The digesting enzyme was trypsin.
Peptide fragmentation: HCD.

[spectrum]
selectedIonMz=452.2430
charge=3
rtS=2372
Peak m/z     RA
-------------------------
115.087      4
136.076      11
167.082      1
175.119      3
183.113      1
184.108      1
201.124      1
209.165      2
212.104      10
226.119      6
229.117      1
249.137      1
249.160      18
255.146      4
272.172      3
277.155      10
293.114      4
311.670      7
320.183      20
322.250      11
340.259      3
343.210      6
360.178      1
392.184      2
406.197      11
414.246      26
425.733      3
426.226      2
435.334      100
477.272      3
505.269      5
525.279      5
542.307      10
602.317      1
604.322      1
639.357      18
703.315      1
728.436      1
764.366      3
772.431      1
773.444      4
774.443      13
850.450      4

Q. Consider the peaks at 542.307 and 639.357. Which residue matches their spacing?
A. Subtraction gives 97.050, which matches the residue mass of proline (P) (97.053).

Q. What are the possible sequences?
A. LYQ[Deamidated]VPNPQAAPR
Estimated probability: 0.99
Competing matches: -

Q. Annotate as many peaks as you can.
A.
mz,ion
136.076,imm(Y)
175.119,y1
184.108,PN-CO internal
201.124,Q[Deamidated]V-CO internal
212.104,PN internal
226.119,PQ internal
229.117,Q[Deamidated]V internal
249.160,a2
255.146,y2-NH3
272.172,y2
277.155,b2
293.114,YQ[Deamidated] internal
311.670,y6-NH3++
320.183,y6++
343.210,y3
392.184,YQ[Deamidated]V internal
406.197,b3
414.246,y4
425.733,y8++
477.272,a4
505.269,b4
525.279,y5-NH3
542.307,y5
602.317,b5
639.357,y6
850.450,y8

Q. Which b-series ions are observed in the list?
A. b2, b3, b4 and b5.

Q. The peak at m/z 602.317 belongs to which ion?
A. Peak at m/z 602.317, assigned b5: the first 5 residues (LYQVP), charge 1+.